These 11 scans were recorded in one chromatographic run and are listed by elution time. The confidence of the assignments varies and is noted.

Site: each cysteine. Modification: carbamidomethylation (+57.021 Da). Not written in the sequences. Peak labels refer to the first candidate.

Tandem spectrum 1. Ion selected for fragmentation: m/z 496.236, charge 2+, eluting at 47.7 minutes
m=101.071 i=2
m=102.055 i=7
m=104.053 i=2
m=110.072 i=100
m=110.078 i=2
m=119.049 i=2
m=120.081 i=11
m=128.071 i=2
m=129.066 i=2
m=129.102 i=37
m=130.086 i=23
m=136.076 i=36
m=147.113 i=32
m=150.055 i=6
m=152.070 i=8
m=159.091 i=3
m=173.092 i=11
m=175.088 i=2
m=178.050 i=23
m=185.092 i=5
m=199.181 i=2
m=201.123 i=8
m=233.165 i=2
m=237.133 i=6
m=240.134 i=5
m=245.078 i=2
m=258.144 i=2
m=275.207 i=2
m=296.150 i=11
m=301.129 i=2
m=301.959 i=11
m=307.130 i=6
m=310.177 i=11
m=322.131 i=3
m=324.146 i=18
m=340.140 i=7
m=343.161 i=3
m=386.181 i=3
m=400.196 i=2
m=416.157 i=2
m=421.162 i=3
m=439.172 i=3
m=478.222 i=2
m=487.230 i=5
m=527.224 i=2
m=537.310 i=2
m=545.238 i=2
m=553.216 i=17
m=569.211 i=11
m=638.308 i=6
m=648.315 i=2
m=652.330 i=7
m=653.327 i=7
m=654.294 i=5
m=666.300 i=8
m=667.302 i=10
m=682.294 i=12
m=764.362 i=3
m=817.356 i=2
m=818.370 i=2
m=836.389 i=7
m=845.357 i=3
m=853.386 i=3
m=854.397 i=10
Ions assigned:
* 110.072 = H immonium
* 129.102 = y1-18
* 130.086 = y1-17
* 136.076 = Y immonium
* 147.113 = y1
* 159.091 = W immonium
* 310.177 = y2
* 322.131 = b2-18
* 340.140 = b2
* 343.161 = DNL internal
* 487.230 = precursor-18^2
* 545.238 = W[+15.9949]DNL internal
* 569.211 = b4
* 652.330 = y5
* 654.294 = a5
* 682.294 = b5
* 836.389 = y6-18
* 845.357 = b6
* 854.397 = y6
First choice: HW[+15.9949]DNLYK
Probability correct: 75%
Close rivals: other [25%]

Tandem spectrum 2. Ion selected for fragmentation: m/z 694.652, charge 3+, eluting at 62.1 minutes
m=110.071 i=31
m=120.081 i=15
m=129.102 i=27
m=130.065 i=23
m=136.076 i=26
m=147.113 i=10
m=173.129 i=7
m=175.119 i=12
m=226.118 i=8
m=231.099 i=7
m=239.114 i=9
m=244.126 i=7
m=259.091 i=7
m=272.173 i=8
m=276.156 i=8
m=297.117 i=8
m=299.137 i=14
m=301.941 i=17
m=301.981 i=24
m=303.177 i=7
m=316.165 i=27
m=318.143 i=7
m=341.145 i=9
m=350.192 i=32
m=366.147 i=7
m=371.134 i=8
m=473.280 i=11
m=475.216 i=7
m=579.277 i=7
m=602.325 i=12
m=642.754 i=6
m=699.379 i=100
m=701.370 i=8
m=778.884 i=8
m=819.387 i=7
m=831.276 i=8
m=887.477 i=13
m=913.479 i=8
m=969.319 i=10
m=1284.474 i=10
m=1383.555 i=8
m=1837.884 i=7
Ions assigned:
* 110.071 = H immonium
* 175.119 = y1
* 226.118 = PQ internal
* 316.165 = b2
* 341.145 = DPQ internal
* 350.192 = y6^2
* 473.280 = y4
* 602.325 = y5
* 642.754 = b10^2
* 699.379 = y6
* 913.479 = y8
* 1284.474 = b10
* 1383.555 = b11
First choice: LW[+15.9949]CTDHDPQDVPEALNR
Probability correct: 40%
Close rivals: other [60%]

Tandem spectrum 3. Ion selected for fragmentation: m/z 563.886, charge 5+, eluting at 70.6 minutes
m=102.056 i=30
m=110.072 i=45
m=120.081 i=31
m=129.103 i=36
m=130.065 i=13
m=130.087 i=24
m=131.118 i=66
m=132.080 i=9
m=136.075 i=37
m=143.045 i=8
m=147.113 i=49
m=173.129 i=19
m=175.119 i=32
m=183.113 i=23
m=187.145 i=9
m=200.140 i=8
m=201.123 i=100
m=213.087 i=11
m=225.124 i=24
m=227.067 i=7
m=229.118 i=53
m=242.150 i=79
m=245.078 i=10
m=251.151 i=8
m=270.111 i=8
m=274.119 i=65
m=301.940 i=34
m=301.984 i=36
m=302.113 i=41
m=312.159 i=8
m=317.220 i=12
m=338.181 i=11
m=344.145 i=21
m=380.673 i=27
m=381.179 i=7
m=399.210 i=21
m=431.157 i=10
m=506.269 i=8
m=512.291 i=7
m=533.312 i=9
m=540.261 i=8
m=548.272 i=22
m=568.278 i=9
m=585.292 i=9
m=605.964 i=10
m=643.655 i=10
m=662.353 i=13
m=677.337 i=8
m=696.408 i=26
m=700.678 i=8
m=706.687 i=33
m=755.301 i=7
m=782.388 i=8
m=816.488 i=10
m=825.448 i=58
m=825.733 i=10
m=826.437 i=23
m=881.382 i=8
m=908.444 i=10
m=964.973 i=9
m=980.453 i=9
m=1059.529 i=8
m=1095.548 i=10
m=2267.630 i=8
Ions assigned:
* 102.056 = E immonium
* 110.072 = H immonium
* 175.119 = y1
* 225.124 = b2-17
* 242.150 = b2
* 338.181 = IHS internal
* 344.145 = VED internal
* 399.210 = y3
* 512.291 = y4
* 548.272 = y9^2
* 585.292 = b5
* 605.964 = y15^3
* 643.655 = y16^3
* 677.337 = y17^3
* 782.388 = y20^3
* 908.444 = y15^2
* 964.973 = y16^2
* 1095.548 = y9
First choice: LQVEDISTLDSQRPHPEEDIIHSR at M+1
Probability correct: 90%
Modifications: none
Formula: C119H192N36O43
Calculated mass: 2813.3944 Da
Bonds covered: 10 of 23

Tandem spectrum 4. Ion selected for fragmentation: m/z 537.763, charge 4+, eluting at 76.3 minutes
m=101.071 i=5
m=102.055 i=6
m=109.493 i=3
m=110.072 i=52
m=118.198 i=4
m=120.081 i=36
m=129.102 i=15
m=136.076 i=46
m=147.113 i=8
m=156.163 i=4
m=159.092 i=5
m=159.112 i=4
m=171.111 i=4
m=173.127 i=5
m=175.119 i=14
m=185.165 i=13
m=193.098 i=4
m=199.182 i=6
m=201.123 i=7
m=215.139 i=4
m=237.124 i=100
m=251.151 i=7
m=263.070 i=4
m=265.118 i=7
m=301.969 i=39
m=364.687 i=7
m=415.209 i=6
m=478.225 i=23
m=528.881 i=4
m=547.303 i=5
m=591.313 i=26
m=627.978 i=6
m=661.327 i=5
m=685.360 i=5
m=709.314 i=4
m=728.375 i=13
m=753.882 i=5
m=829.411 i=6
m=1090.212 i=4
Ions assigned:
* 102.055 = E immonium
* 110.072 = H immonium
* 136.076 = Y immonium
* 173.127 = LS-28 internal
* 175.119 = y1
* 201.123 = LS internal
* 215.139 = LT internal
* 237.124 = a2
* 251.151 = LH internal
* 263.070 = DM[+15.9949] internal
* 265.118 = b2
* 364.687 = y6^2
* 415.209 = y7^2
* 478.225 = y4
* 591.313 = y5
* 627.978 = y16^3
* 685.360 = y12^2
* 728.375 = y6
* 753.882 = y13^2
* 829.411 = y7
First choice: TYDM[+15.9949]LHANELLTHLSSER at M+2
Probability correct: 90%
Modifications: oxidation on M4
Formula: C91H144N26O32S
Calculated mass: 2145.0161 Da
Bonds covered: 8 of 17

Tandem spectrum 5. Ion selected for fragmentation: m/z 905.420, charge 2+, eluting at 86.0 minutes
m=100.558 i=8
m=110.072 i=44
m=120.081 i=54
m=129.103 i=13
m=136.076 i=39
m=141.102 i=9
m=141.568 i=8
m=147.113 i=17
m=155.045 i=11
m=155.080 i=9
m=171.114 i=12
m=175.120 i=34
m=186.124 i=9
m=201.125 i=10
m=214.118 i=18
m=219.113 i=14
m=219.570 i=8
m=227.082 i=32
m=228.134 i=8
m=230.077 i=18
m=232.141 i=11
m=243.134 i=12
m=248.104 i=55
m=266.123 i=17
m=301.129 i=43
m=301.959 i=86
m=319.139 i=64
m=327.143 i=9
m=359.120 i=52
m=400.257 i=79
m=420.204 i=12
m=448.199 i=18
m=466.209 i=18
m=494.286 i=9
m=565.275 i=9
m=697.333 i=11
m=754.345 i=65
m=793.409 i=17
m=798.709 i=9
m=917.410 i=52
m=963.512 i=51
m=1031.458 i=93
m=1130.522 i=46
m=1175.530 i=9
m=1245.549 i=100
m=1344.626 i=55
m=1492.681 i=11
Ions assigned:
* 120.081 = F immonium
* 136.076 = Y immonium
* 175.120 = y1
* 186.124 = VN-28 internal
* 214.118 = VN internal
* 219.113 = AF internal
* 232.141 = y2
* 248.104 = b2
* 301.129 = b3-18
* 319.139 = b3
* 448.199 = b4-18
* 466.209 = b4
* 565.275 = b5
* 697.333 = y7
* 754.345 = y8
* 917.410 = y9
* 1031.458 = y10
* 1130.522 = y11
* 1245.549 = y12
* 1344.626 = y13
First choice: GW[+3.9949]AFVDVNYGGSTGYGR
Probability correct: 90%
Modifications: oxidation to kynurenine on W2
Formula: C81H112N22O26
Calculated mass: 1808.8118 Da
Bonds covered: 11 of 16

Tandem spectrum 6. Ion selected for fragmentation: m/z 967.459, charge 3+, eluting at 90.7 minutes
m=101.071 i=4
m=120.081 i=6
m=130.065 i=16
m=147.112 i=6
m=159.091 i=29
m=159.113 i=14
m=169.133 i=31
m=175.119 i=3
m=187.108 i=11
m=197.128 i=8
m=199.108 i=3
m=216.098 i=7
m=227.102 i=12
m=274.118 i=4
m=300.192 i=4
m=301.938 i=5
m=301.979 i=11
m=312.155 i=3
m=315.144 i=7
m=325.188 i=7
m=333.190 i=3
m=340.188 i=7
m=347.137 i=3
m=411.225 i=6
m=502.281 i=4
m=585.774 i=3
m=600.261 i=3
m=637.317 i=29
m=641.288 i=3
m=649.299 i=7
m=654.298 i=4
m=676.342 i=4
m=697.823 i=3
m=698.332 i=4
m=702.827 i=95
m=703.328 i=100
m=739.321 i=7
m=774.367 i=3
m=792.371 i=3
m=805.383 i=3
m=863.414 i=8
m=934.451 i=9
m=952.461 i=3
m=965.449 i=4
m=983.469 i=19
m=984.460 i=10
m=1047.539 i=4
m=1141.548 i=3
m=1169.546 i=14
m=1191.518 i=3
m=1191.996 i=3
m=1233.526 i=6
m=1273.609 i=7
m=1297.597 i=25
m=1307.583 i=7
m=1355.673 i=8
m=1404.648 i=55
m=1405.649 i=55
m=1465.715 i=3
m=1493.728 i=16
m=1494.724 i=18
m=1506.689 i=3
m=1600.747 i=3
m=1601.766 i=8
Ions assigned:
* 101.071 = Q immonium
* 120.081 = F immonium
* 159.091 = W immonium
* 169.133 = PV-28 internal
* 175.119 = y1
* 197.128 = PV internal
* 199.108 = PE-28 internal
* 216.098 = b2
* 227.102 = PE internal
* 315.144 = WQ internal
* 325.188 = QPV internal
* 347.137 = b3
* 502.281 = y4
* 600.261 = PPEEF internal
* 649.299 = b11^2
* 654.298 = y11^2
* 676.342 = y6
* 697.823 = b12^2
* 702.827 = y12^2
* 703.328 = y12^2 isotope
* 792.371 = y14-17^2
* 805.383 = y7
* 934.451 = y8-18
* 952.461 = y8
* 965.449 = b9-18
* 983.469 = b9
* 984.460 = y17-18^2
* 1141.548 = a10
* 1169.546 = b10
* 1297.597 = b11
* 1307.583 = y11
* 1404.648 = y12
* 1405.649 = y12 isotope
* 1465.715 = a13
* 1493.728 = b13
* 1494.724 = b13 isotope
* 1600.747 = y14
First choice: TNMLVHDTAWQPVPPEEFESSPVMR at M+3
Probability correct: 99%
Modifications: none
Formula: C128H193N33O40S2
Calculated mass: 2896.3524 Da
Bonds covered: 13 of 24

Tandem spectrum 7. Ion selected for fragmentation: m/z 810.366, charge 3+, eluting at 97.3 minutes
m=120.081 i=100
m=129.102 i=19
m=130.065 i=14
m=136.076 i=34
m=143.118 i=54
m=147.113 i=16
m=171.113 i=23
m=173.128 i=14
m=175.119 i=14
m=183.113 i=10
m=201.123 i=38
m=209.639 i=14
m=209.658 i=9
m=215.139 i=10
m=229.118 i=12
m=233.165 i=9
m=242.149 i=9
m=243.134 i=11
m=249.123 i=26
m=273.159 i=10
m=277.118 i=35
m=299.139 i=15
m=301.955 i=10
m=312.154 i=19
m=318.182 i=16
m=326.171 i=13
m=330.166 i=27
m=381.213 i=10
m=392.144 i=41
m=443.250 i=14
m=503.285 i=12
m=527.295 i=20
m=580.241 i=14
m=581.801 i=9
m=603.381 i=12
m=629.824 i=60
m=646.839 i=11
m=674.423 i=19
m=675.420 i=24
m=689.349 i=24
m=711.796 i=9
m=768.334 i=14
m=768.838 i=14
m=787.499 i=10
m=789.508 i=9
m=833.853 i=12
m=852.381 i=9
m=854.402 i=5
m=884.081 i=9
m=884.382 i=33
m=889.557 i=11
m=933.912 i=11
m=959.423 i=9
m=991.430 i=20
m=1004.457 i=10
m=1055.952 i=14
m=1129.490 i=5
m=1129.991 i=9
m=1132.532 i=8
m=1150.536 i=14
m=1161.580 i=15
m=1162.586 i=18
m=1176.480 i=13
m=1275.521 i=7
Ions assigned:
* 120.081 = F immonium
* 129.102 = y1-18
* 143.118 = a2
* 147.113 = y1
* 171.113 = b2
* 318.182 = b3
* 392.144 = FED internal
* 580.241 = y5
* 711.796 = y13^2
* 768.334 = y14^2
* 768.838 = y14^2 isotope
* 833.853 = y15^2
* 852.381 = y16-64^2
* 884.382 = y16^2
* 933.912 = y17^2
* 991.430 = y18^2
* 1055.952 = y19^2
* 1129.490 = y20^2
* 1129.991 = y20^2 isotope
* 1176.480 = y11
First choice: GIFEDVTMIM[+15.9949]VGDHGMVGTCDK at M+1
Probability correct: 95%
Modifications: oxidation on M10
Formula: C101H162N26O35S4
Calculated mass: 2427.0579 Da
Bonds covered: 11 of 21

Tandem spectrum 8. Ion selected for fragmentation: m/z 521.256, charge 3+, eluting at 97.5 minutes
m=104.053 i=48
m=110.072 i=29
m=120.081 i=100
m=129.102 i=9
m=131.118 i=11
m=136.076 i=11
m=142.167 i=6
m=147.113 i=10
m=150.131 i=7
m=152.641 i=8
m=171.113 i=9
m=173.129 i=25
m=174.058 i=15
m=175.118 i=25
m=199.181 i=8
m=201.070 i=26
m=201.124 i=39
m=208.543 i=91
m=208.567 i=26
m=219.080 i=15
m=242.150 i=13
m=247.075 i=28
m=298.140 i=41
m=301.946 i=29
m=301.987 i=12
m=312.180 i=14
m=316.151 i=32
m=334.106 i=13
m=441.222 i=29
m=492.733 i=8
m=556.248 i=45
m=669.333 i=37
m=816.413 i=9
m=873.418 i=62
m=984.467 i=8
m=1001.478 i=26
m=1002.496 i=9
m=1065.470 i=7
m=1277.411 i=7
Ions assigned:
* 104.053 = M immonium
* 110.072 = H immonium
* 120.081 = F immonium
* 173.129 = SL-28 internal
* 175.118 = y1
* 201.124 = SL internal
* 219.080 = a2
* 242.150 = LQ internal
* 247.075 = b2
* 298.140 = DSL-18 internal
* 312.180 = y2
* 316.151 = DSL internal
* 334.106 = b3
* 441.222 = y3
* 492.733 = y8-17^2
* 556.248 = y4
* 669.333 = y5
* 816.413 = y6
* 873.418 = y7
* 984.467 = y8-17
* 1001.478 = y8
First choice: MDSLLQGFLDEHR at M+1
Probability correct: 99%
Modifications: none
Formula: C67H105N19O22S
Calculated mass: 1559.7402 Da
Bonds covered: 10 of 12

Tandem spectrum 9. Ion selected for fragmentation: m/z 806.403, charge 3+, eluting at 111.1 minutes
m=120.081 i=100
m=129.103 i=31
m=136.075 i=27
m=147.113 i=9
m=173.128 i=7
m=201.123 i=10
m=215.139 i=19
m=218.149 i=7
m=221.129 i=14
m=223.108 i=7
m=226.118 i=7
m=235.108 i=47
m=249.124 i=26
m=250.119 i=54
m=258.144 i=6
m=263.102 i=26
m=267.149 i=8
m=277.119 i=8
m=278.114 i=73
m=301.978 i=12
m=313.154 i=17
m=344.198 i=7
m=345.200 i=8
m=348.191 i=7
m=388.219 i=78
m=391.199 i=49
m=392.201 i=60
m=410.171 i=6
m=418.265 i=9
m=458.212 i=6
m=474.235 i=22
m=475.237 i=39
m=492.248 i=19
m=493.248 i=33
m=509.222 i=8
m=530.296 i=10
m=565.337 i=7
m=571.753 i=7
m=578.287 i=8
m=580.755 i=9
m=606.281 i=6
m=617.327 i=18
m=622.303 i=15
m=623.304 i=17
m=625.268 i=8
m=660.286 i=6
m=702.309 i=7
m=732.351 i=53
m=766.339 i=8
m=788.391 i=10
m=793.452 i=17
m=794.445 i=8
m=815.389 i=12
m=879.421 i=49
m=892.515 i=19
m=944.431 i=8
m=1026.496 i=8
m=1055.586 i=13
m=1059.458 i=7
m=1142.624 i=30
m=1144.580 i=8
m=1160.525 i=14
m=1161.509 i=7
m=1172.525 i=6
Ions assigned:
* 120.081 = b3-18^2
* 129.103 = y1-18
* 136.075 = Y immonium
* 147.113 = y1
* 201.123 = y2-17
* 218.149 = y2
* 348.191 = IFS internal
* 388.219 = y7-18^2
* 418.265 = y4
* 565.337 = y5
* 571.753 = b11-18^2
* 580.755 = b11^2
* 702.309 = b7
* 793.452 = y7
* 815.389 = b8
* 892.515 = y8
* 944.431 = b9
* 1055.586 = y9
* 1059.458 = b10
* 1142.624 = y10
* 1160.525 = b11
First choice: KAGESDNLEDTISYVDIFSLAK at M+2
Probability correct: 99%
Modifications: none
Formula: C106H167N25O39
Calculated mass: 2414.1853 Da
Bonds covered: 13 of 21

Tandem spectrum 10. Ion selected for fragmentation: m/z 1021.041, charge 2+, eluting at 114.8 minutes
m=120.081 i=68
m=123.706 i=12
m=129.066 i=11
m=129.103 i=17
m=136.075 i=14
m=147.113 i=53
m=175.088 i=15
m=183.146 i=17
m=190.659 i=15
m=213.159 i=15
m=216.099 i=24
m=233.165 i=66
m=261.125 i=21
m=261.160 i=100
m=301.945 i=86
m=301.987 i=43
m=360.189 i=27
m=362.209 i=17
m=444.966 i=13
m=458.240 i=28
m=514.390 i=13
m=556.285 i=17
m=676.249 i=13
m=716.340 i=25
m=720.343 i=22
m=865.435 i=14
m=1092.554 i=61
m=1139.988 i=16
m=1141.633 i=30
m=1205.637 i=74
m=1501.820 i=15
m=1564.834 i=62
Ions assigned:
* 120.081 = F immonium
* 129.103 = y1-18
* 136.075 = Y immonium
* 147.113 = y1
* 213.159 = VI internal
* 216.099 = TN internal
* 233.165 = a2
* 261.125 = PY internal
* 261.160 = b2
* 362.209 = b3
* 458.240 = b4-18
* 556.285 = b5-17
* 865.435 = y7
* 1092.554 = y9
* 1205.637 = y10
* 1564.834 = y13
First choice: FLTNPYVINLM[+15.9949]DELTLK at M+1
Probability correct: 90%
Modifications: oxidation on M11
Formula: C94H150N20O28S
Calculated mass: 2039.0649 Da
Bonds covered: 7 of 16

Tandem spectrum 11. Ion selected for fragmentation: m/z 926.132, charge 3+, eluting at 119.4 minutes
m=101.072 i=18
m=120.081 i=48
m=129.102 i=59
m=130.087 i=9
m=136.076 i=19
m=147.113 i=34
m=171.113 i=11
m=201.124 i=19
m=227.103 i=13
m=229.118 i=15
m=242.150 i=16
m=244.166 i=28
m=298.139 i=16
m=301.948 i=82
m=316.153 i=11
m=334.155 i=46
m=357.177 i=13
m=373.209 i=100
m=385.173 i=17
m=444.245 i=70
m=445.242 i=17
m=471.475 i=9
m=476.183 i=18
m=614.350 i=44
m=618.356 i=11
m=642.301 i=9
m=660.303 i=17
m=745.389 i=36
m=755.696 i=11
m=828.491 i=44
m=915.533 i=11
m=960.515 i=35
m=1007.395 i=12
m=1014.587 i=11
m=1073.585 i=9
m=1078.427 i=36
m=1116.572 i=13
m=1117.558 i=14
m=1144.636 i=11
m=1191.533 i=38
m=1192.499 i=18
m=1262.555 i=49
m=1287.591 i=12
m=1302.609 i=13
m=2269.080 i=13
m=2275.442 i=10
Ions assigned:
* 101.072 = Q immonium
* 120.081 = F immonium
* 129.102 = y1-18
* 130.087 = y1-17
* 147.113 = y1
* 242.150 = GLA internal
* 298.139 = APE internal
* 373.209 = y3
* 444.245 = y4
* 445.242 = PSLF internal
* 614.350 = y6
* 745.389 = y7
* 915.533 = b8
* 1014.587 = b9
* 1116.572 = y10
* 1302.609 = y12
First choice: KTPSLFQLVDDTQDAEELMGLAPEK at M+1
Probability correct: 90%
Modifications: none
Formula: C121H195N29O43S
Calculated mass: 2774.3684 Da
Bonds covered: 9 of 24

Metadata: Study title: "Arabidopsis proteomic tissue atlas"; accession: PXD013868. Sample organism: Arabidopsis thaliana. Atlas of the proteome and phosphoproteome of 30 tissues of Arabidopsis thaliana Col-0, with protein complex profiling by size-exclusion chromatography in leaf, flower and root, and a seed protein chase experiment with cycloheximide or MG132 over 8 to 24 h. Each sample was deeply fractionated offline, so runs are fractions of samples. Digestion enzyme: trypsin. Recorded with HCD fragmentation (instrument: Q Exactive HF).